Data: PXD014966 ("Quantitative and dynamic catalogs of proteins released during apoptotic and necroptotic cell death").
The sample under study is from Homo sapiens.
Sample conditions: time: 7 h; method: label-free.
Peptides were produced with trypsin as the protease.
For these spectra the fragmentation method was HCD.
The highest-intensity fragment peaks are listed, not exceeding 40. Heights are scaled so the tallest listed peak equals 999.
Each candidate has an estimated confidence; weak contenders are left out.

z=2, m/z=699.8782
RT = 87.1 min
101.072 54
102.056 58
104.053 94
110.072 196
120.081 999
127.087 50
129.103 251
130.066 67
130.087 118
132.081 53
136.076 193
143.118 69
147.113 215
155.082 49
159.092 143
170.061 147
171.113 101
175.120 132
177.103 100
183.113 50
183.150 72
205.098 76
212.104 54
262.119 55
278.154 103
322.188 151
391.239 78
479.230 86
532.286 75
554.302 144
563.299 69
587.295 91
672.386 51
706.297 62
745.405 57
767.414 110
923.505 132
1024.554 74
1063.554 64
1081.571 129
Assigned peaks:
147.113  y1
278.154  y2
391.239  y3
554.302  y4
767.414  y6
923.505  y8
1024.554  y9
1081.571  y10
171.113  b2
129.103  y1-H2O
130.087  y1-NH3
532.286  y10-H2O^2+
143.118  a2
177.103  int GF-CO
205.098  int GF
262.119  int GFG
104.053  M immonium
120.081  F immonium
136.076  Y immonium
Proposed sequence: LGFGTGVNVYLMK 99%
Theoretical neutral mass: 1397.7377 Da; Error: +3.0 ppm; Intensity explained: 64%; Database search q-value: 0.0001